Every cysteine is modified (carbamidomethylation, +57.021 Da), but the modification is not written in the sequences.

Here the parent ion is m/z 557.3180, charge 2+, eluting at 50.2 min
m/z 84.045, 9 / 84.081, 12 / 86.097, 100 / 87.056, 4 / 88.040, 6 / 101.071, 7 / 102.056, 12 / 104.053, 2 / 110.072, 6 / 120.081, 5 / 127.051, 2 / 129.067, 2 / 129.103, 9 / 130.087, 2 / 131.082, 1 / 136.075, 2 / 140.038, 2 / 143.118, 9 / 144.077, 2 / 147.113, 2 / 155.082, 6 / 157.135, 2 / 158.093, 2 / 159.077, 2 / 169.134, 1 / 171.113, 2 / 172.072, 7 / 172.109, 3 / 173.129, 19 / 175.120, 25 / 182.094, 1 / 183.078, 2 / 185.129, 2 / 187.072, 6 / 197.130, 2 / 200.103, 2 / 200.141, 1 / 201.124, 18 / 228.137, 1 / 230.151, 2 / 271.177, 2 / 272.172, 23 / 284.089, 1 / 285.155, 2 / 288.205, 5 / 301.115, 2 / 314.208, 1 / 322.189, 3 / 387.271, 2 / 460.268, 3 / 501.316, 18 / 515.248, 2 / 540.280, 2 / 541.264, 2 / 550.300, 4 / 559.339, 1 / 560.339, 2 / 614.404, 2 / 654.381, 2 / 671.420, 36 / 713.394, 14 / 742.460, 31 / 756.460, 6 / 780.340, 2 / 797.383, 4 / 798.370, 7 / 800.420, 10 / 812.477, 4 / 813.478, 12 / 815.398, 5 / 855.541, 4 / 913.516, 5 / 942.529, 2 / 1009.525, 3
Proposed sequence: SLLSPELQAR, probability 90%
PTMs: none | Formula: C48H84N14O16 | Calculated monoisotopic mass: 1112.6190 Da | Intensity explained: 42% | Backbone bonds with an ion: 4 of 9 | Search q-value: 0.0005
Ion assignments: 175.12: y1 | 713.39: y6 | 800.42: y7 | 913.52: y8 | 201.12: b2 | 314.21: b3 | 158.09: y1-NH3 | 173.13: a2 | 84.05: Imm-E-H2O | 86.10: Imm-L/I | 101.07: Imm-Q | 102.06: Imm-E
Looks chimeric with: NGEGPVVWVR, 2+, precursor 556.80. Ions: 172.07: b2 | 301.12: b3 | 460.27: y3 | 559.34: y4 | 812.48: y7

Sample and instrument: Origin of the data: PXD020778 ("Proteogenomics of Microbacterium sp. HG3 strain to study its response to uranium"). Sampled organism(s): Microbacterium sp. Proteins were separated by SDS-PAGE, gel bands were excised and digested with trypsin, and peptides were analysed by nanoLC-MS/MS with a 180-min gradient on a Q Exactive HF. The sample: strain: HG3. The proteins had been digested by trypsin. Data were collected on Q Exactive HF.